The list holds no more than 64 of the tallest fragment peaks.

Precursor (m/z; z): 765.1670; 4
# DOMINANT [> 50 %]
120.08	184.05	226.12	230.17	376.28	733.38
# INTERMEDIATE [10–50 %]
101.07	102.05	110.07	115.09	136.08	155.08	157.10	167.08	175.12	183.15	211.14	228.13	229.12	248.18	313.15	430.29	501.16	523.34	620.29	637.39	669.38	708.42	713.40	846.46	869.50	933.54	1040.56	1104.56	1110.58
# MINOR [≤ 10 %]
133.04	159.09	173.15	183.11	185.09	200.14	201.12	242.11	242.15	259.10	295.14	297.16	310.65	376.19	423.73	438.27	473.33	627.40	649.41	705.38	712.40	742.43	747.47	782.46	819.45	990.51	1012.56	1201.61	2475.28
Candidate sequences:
1. (tmt)-M(ox)ENILSGNPLLNLTGPSQPQANFK(tmt) | 0.90
Modified residues: a TMT 6/10/11-plex tag on the N-terminus, oxidation on M1 and a TMT 6/10/11-plex tag on K24 | Bonds covered: 11 of 23 | Source protein: Spliceosome-associated protein CWC15 homolog (CWC15, Q9P013) | Neutral mass: 3056.639 Da | Order taken from the database: M1-N3, S6-G7, L10-Q18, P19-Q20
Peaks accounted for:
- imm Q, 101.07
- imm E, 102.05
- imm F, 120.08
- tag ion, 230.17
- int GPS, 242.11
- int SGN, 259.10
- int PSQ-H2O, 295.14
- int PQA, 297.16
- int PSQ, 313.15
- y1, 376.28
- int NPLL, 438.27
- y2, 523.34
- b3, 620.29
- y3, 637.39
- b4-CH4SO, 669.38
- a4, 705.38
- y4, 708.42
- b4, 733.38
- b5-CH4SO, 782.46
- y5-NH3, 819.45
- b5, 846.46
- b6-CH4SO, 869.50
- y6, 933.54
- b7, 990.51
- b8-CH4SO, 1040.56
- b8, 1104.56
- b9, 1201.61

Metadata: The sample was sourced from Homo sapiens. Experimental condition: material: esophageal biopsy; multiplexed: Barrett's esophagus, paired adjacent normal and non-Barrett's control biopsies. The peptides result from digestion with trypsin. Recorded on Q Exactive HF-X. Fragment peaks have been charge-reduced to 1+ wherever their charge could be determined.